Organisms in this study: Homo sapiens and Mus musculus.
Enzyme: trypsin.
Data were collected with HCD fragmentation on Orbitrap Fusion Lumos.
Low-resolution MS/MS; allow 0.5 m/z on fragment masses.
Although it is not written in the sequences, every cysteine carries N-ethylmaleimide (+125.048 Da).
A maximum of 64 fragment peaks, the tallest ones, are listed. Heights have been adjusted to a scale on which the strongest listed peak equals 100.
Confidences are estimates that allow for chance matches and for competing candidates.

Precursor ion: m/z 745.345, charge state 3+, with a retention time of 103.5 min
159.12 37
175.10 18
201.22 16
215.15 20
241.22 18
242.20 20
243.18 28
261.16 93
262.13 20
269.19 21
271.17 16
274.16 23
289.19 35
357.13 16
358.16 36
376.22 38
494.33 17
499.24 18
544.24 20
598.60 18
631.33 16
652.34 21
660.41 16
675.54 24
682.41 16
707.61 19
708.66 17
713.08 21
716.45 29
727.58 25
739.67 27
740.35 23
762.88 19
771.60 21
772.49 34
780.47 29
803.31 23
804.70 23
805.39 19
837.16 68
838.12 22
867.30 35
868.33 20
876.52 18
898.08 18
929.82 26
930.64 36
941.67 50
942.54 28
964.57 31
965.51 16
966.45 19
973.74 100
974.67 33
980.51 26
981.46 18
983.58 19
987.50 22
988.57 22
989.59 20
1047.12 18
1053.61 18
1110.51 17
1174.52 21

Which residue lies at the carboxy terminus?
R (arginine).

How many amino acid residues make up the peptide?
The peptide has 18 residues.

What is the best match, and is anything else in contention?
* (ac)-VFSWLQQEGHLSEEEM(ox)AR - highly likely

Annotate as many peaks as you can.
175.10 [y1] | 867.30 [y7] | 980.51 [y8] | 1174.52 [y10] | 652.34 [y11^2] | 716.45 [y12^2] | 837.16 [y14^2] | 929.82 [y15^2] | 973.74 [y16^2] | 1047.12 [y17^2] | 289.19 [b2] | 376.22 [b3] | 803.31 [b6] | 271.17 [b2-18] | 358.16 [b3-18] | 544.24 [b4-18] | 261.16 [a2] | 675.54 [b5 or b11-18^2] | 780.47 [y6 or y13^2] | 739.67 [p-18^3] | 159.12 [W immonium] | 868.33 [y7 iso1] | 981.46 [y8 iso1]

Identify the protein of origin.
Trifunctional purine biosynthetic protein adenosine-3 (GART, P22102, Homo sapiens), residues 712 to 729.

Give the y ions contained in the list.
y1, y7, y8, y10, y11, y12, y14, y15, y16 and y17.